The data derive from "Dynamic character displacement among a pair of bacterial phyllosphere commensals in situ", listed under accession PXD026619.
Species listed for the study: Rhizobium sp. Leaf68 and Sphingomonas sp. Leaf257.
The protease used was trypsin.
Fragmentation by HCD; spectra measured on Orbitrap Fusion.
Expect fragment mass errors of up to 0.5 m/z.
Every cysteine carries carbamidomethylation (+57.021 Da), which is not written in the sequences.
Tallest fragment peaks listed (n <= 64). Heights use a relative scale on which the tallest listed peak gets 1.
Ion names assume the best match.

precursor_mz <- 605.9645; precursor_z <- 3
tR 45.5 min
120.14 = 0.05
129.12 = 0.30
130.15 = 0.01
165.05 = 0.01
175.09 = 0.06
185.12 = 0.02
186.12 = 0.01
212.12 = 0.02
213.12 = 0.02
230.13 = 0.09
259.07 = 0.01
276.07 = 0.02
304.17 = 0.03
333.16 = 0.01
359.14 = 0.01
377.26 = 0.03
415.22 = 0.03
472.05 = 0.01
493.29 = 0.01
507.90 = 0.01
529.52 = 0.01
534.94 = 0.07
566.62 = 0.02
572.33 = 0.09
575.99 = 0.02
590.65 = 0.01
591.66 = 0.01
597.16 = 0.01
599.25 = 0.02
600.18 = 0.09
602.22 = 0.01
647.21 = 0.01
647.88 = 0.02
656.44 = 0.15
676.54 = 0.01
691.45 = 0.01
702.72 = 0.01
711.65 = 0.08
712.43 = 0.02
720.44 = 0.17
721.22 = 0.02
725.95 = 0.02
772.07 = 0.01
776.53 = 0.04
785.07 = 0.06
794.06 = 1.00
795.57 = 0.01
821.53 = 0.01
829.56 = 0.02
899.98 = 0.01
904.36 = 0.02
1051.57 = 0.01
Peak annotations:
175.09 → y1 +R
304.17 → y2 +E
534.94 → y8++
656.44 → y10++ +NE
720.44 → y11++ +Q
794.06 → y12++ +F
572.33 → y13+++ +K
230.13 → b2 +TK
377.26 → b3 +F
785.07 → y12-H2O++
212.12 → b2-H2O
711.65 → y11-H2O++ or y11-NH3++
600.18 → precursor-H2O+++
120.14 → Imm-F
Candidate sequences:
#1 TKFQNEFSSWRTER [near certain, 99%]
PTMs: none
Formula: C80H118N24O25
Precursor mass error: +0.9 ppm
Cleavages seen: 7 of 13
From protein: DUF2171 domain-containing protein (N4G62_07690, A0ABU5LPN5)
Protein positions: 258-271
Neutral mass: 1814.872 Da
Order not shown by the fragments: N5-E6, F7-T12